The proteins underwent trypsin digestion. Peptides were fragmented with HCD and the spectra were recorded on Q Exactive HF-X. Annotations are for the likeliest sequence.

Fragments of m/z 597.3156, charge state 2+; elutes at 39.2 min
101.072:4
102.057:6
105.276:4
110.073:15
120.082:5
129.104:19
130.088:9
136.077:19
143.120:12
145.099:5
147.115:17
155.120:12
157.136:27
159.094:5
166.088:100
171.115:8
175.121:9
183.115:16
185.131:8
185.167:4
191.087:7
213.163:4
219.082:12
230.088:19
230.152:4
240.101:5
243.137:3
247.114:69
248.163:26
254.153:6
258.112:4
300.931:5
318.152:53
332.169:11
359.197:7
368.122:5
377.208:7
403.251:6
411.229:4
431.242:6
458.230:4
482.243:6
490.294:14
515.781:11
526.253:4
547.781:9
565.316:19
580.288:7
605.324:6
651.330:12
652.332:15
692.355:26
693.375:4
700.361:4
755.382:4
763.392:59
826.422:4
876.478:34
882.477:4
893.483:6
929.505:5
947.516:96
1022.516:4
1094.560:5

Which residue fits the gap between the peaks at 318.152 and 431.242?
Peak-to-peak difference 113.090; matches leucine or isoleucine (L/I), residue mass 113.084.

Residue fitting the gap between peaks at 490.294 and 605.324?
The match is aspartate (D): gap 115.030, residue mass 115.027.

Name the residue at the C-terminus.
Lysine (K).

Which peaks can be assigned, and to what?
147.115,y1
248.163,y2
377.208,y3
490.294,y4
605.324,y5
692.355,y6
763.392,y7
876.478,y8
947.516,y9
1094.560,y10
547.781,y10++
247.114,b2
318.152,b3
431.242,b4
129.104,y1-H2O
130.088,y1-NH3
230.152,y2-H2O
359.197,y3-H2O
929.505,y9-H2O
515.781,y10-CH4SO++
183.115,b2-CH4SO
254.153,b3-CH4SO
565.316,p-CH4SO++
157.136,internal AL-CO
185.131,internal AL
191.087,internal M(ox)A-CO
219.082,internal M(ox)A
243.137,internal LE
332.169,internal M(ox)AL
102.057,immonium E

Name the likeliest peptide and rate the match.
{"VM(ox)ALASDLETK": "99%"}